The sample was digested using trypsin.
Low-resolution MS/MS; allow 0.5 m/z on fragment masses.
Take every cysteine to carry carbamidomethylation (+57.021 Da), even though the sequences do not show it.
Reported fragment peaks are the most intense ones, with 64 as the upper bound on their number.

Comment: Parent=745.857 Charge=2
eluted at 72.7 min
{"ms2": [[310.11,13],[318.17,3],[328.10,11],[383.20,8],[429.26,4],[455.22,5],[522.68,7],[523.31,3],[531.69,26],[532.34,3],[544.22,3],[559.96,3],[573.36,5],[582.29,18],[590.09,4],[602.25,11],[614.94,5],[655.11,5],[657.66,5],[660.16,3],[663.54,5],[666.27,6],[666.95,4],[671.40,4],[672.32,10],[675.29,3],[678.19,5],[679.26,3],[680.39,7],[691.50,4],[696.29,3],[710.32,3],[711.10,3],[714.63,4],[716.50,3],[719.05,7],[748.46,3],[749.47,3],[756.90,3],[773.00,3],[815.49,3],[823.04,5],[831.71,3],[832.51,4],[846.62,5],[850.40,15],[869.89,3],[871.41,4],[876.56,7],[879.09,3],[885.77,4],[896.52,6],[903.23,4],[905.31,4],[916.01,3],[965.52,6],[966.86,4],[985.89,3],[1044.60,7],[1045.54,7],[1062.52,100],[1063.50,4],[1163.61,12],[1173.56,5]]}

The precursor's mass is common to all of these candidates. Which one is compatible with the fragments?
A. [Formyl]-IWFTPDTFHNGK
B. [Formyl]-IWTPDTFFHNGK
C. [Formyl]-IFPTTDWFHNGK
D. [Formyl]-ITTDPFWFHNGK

[Formyl]-IWTPDTFFHNGK, choice B.

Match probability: 0.85
Annotated peaks: 310.11 b2-H2O, 318.17 y3, 328.10 b2, 429.26 b3, 455.22 y4, 531.69 y9^2, 582.29 y10^2, 602.25 y5, 832.51 y7-H2O, 850.40 y7, 871.41 b7-H2O, 965.52 y8, 1044.60 y9-H2O, 1062.52 y9, 1063.50 y9 iso1, 1163.61 y10, 1173.56 b9